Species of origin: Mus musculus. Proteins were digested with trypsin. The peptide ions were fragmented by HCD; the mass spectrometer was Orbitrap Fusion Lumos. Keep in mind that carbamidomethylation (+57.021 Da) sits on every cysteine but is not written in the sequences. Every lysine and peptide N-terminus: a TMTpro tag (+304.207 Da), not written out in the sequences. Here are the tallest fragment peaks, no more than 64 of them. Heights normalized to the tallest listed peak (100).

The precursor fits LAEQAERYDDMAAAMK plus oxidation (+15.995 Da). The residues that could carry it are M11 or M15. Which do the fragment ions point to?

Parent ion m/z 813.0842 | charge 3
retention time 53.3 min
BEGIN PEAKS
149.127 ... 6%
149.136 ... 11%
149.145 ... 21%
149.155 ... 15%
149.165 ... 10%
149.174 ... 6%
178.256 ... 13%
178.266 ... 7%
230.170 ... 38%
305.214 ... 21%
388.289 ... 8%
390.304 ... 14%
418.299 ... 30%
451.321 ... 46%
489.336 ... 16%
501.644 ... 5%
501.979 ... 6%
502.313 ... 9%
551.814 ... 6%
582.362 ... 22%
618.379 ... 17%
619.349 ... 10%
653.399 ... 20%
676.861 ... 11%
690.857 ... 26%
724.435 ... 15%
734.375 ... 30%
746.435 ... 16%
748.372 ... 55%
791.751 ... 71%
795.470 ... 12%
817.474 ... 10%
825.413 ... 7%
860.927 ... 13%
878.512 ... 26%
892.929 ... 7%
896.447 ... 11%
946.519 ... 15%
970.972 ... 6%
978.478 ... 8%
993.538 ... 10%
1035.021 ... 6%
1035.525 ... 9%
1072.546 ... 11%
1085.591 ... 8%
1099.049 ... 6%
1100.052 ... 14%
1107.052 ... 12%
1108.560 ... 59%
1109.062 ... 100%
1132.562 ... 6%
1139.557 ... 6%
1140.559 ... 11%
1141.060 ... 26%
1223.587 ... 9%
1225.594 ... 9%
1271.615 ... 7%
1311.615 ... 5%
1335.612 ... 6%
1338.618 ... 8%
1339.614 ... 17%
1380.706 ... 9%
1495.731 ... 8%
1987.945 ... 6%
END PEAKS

The location is M11: LAEQAERYDDM(+15.99)AAAMK. Fits M11, not M15: y2 at 582.362, y3 at 653.399 and y4 at 724.435.

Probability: 99%
Ion assignments: 305.214 [tag ion], 390.304 [a1], 418.299 [b1], 451.321 [y1], 489.336 [b2], 551.814 [b7++], 582.362 [y2], 618.379 [b3], 653.399 [y3], 690.857 [b9++], 724.435 [y4], 746.435 [b4], 748.372 [b10++], 791.751 [p-CH4SO+++], 795.470 [y5], 817.474 [b5], 878.512 [y6-CH4SO], 892.929 [b13++], 946.519 [b6], 993.538 [y7-CH4SO], 1085.591 [b7-NH3], 1108.560 [y8-CH4SO], 1335.612 [y9], 1380.706 [b9], 1495.731 [b10]